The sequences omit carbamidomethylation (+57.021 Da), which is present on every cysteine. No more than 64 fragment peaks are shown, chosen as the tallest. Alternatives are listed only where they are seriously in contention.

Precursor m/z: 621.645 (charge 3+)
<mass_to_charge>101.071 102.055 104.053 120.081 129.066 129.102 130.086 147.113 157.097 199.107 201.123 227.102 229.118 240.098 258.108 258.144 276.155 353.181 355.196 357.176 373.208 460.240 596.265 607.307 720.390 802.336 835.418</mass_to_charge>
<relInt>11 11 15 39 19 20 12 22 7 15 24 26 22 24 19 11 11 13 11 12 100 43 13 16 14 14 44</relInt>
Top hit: EQLQDMGLIDLFSPEK 99%
Modifications: none; Elemental formula: C82H131N19O28S; Monoisotopic mass: 1861.9132 Da; Share of listed intensity explained: 96%; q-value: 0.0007; Order not fixed by the main ion series: E1-Q2, L3-G7
Assignments: 147.11 is y1; 276.16 is y2; 373.21 is y3; 460.24 is y4; 607.31 is y5; 720.39 is y6; 835.42 is y7; 258.11 is b2; 802.34 is b7; 129.10 is y1-H2O; 130.09 is y1-NH3; 258.14 is y2-H2O; 355.20 is y3-H2O; 240.10 is b2-H2O; 353.18 is b3-H2O; 596.27 is b5-H2O; 102.06 is a1; 199.11 is internal PE-CO; 201.12 is internal ID-CO; 227.10 is internal PE; 229.12 is internal ID; 357.18 is internal LQD; 101.07 is imm Q; 104.05 is imm M; 120.08 is imm F

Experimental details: Sample organism: Mus musculus. Recorded for this sample: strain: CD1; material: plasma; extract: heparin-bound fraction; health: normal pancreas. For digestion, trypsin was used. Instrument for these spectra: Q Exactive.